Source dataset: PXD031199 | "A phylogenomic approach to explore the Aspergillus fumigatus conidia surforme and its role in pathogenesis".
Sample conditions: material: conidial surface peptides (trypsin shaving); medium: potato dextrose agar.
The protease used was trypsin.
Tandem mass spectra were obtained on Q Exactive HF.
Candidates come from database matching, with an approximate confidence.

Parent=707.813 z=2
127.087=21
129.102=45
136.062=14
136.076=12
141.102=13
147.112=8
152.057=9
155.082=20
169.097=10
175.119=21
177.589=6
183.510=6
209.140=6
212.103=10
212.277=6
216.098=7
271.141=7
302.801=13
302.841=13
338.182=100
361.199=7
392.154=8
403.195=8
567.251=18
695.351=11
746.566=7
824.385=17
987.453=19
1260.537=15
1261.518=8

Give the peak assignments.
175.119  y1+
338.182  y2+
567.251  y5+
695.351  y6+
824.385  y7+
987.453  y8+
1260.537  y11+
155.082  b2+
212.103  b3+
127.087  a2+
136.076  immonium Y

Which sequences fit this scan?
1. GPGSEYEKGGDYR (high, 99%)